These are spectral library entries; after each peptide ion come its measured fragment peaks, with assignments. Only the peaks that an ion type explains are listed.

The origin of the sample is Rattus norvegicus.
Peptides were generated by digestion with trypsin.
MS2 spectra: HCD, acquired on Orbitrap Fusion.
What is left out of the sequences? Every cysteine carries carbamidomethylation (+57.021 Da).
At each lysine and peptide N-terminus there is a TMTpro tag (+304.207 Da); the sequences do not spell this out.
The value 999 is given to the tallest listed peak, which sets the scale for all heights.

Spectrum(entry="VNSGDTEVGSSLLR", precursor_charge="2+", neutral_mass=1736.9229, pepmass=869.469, peakList=[(158.092, 74, "y1-NH3"), (175.119, 574, "y1"), (271.177, 126, "y2-NH3"), (288.203, 71, "y2"), (305.215, 366, "whole tag"), (376.288, 433, "a1"), (401.287, 56, "y3"), (404.283, 638, "b1"), (488.319, 93, "y4"), (518.326, 216, "b2"), (575.351, 61, "y5"), (605.358, 79, "b3"), (615.346, 42, "y6-NH3"), (632.373, 144, "y6"), (662.380, 44, "b4"), (731.441, 381, "y7"), (777.407, 360, "b5"), (860.958, 185, "precursor-NH3 2+"), (878.455, 92, "b6"), (943.520, 50, "y9-H2O"), (961.532, 999, "y9"), (979.501, 45, "a7"), (1007.497, 288, "b7"), (1076.559, 57, "y10"), (1106.566, 74, "b8"), (1133.580, 100, "y11"), (1220.613, 134, "y12"), (1317.629, 101, "y13-NH3"), (1334.655, 408, "y13")])
Probability: 0.99